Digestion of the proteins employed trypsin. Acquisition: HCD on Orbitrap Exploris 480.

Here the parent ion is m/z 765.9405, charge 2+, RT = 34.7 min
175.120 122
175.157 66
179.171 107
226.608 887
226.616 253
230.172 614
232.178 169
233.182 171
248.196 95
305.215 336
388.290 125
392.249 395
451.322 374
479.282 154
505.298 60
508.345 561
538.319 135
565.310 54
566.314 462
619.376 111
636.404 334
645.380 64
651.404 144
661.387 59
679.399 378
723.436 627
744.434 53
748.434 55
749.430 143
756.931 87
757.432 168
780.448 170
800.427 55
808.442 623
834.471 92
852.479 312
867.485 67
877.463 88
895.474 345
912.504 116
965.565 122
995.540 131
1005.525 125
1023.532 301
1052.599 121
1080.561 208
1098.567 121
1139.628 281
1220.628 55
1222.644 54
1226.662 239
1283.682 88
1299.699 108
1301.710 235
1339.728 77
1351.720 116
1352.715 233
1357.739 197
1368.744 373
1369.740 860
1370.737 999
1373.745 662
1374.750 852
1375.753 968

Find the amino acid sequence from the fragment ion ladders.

Converting the precursor at m/z 765.9405 (2+) to neutral mass gives 1529.866 Da.

From the C-terminus, the y series, with water plus one proton (19.018) as its origin:
y1 451.322: +432.304 = K(+304.21)
y2 508.345: +57.023 = G
y3 636.404: +128.059 = Q
y4 723.436: +87.032 = S
y5 852.479: +129.043 = E
y6 965.565: +113.086 = L/I
y7 1052.599: +87.034 = S
y8 1139.628: +87.029 = S
Whole peptide (MH+) minus the last y ion: 391.25 = S with the terminal +304.21

Stepping through the b ions from the N-terminus, beginning from a proton (1.007):
b1 392.249: +391.242 = S with the terminal +304.21
b2 479.282: +87.033 = S
b3 566.314: +87.032 = S
b4 679.399: +113.085 = L/I
b5 808.442: +129.043 = E
b6 895.474: +87.032 = S
b7 1023.532: +128.058 = Q
b8 1080.561: +57.029 = G
The last b ion falls 432.30 short of MH+ minus water, which corresponds to K(+304.21)

For the matched peptide, [TMTpro]-SSSLESQGK[TMTpro], the calculated mass is 1529.855 Da. The masses do not tell L from I, so that choice is not read from the ladders.

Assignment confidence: 0.99
Labelled peaks: 305.215: tag ion; 392.249: b1; 451.322: y1; 479.282: b2; 508.345: y2; 538.319: a3; 566.314: b3; 619.376: y3-NH3; 636.404: y3; 651.404: a4; 661.387: b4-H2O; 679.399: b4; 723.436: y4; 756.931: p-H2O²⁺; 757.432: p-NH3²⁺; 780.448: a5; 808.442: b5; 834.471: y5-H2O; 852.479: y5; 867.485: a6; 877.463: b6-H2O; 895.474: b6; 965.565: y6; 995.540: a7; 1005.525: b7-H2O; 1023.532: b7; 1052.599: y7; 1080.561: b8; 1139.628: y8